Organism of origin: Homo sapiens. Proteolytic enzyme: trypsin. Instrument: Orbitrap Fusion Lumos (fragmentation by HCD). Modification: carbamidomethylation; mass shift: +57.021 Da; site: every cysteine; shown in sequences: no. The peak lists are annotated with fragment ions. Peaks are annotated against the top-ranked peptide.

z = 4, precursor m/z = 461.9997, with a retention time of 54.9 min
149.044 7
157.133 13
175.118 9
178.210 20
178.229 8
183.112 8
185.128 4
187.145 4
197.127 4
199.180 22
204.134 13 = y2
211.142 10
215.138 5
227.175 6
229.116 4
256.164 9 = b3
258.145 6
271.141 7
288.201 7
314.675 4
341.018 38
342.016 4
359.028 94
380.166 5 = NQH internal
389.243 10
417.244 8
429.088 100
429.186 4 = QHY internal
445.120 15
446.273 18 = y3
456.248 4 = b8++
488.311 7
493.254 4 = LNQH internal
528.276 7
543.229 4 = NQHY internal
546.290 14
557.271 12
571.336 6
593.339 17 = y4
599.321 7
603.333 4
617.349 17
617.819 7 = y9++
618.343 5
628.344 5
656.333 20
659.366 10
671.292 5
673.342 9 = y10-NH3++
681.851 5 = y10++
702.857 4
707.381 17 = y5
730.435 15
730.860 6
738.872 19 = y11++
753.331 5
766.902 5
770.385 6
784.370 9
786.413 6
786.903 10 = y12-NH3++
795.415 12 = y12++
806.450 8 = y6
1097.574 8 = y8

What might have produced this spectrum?
AALLNQHYQVNFK(+114.04)GK 0.99

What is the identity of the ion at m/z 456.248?
For m/z 456.248, the assignment is b8++: the first 8 residues (AALLNQHY), charge 2+.